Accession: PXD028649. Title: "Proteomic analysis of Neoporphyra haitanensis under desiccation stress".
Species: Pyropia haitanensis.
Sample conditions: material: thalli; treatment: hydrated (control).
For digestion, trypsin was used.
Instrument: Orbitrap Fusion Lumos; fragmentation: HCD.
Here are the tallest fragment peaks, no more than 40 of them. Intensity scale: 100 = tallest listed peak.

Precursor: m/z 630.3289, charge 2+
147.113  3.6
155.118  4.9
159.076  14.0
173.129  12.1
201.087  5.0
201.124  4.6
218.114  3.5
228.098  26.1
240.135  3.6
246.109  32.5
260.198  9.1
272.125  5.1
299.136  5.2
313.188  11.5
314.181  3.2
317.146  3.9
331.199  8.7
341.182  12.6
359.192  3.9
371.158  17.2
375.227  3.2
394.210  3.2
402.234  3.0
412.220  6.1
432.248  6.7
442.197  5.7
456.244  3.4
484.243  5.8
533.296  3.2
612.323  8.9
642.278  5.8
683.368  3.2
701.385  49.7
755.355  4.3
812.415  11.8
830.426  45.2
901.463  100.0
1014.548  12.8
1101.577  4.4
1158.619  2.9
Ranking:
  TGSIAEAPTGDLK, fairly high
Monoisotopic mass: 1258.6405 Da; Explained intensity: 86%; Cleavages seen: 11 of 12; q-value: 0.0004; Order not shown by the fragments: A7-P8
Labelled peaks: y1 (147.113) | b2 (159.076) | internal SI-CO (173.129) | internal AE (201.087) | internal SI (201.124) | a3 (218.114) | b3-H2O (228.098) | b3 (246.109) | y2 (260.198) | internal AEA (272.125) | a4 (331.199) | b4-H2O (341.182) | b4 (359.192) | internal PTGD (371.158) | y3 (375.227) | b5-H2O (412.220) | y4 (432.248) | internal PTGDL (484.243) | y5 (533.296) | y7-H2O (683.368) | y7 (701.385) | y8-H2O (812.415) | y8 (830.426) | y9 (901.463) | y10 (1014.548) | y11 (1101.577) | y12 (1158.619)